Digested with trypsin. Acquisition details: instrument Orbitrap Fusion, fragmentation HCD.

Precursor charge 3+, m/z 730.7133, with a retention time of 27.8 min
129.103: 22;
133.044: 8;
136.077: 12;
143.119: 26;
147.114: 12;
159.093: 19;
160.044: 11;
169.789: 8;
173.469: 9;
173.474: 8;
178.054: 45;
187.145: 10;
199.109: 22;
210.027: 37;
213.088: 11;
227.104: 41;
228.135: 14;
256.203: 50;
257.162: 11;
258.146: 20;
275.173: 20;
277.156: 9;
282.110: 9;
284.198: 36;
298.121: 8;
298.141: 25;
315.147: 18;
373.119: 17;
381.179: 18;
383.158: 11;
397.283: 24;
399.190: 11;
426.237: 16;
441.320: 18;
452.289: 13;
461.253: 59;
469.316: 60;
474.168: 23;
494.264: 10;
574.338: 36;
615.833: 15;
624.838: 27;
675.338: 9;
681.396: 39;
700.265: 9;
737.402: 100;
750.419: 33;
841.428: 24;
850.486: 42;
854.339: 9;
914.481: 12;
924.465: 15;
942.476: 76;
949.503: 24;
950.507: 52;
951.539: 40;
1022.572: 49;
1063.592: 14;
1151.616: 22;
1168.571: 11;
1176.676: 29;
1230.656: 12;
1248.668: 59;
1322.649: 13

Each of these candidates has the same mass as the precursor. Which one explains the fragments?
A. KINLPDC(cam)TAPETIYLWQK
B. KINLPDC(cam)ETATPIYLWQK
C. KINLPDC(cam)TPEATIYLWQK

C - KINLPDC(cam)TPEATIYLWQK.

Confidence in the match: confident, 99%
Fragment annotation: y1-H2O = 129.10; imm C(cam) = 133.04; imm Y = 136.08; y1 = 147.11; imm W = 159.09; int(TP) = 199.11; int(PD) = 213.09; int(PE) = 227.10; int(IN) = 228.14; y2-H2O = 257.16; y2-NH3 = 258.15; y2 = 275.17; int(IY) = 277.16; int(PEA) = 298.14; int(WQ) = 315.15; int(PDC(cam)) = 373.12; int(TPEA) = 399.19; a4 = 441.32; b4-NH3 = 452.29; y3 = 461.25; b4 = 469.32; int(PDC(cam)T) = 474.17; y4 = 574.34; y10-H2O++ = 615.83; y10++ = 624.84; int(PEATIY) = 675.34; b6 = 681.40; int(PDC(cam)TPE) = 700.27; y5 = 737.40; b7 = 841.43; y6 = 850.49; a8 = 914.48; b8-H2O = 924.47; b8 = 942.48; y7 = 951.54; y8 = 1022.57; y9 = 1151.62; b10 = 1168.57; y10-H2O = 1230.66; y10 = 1248.67; b12-H2O = 1322.65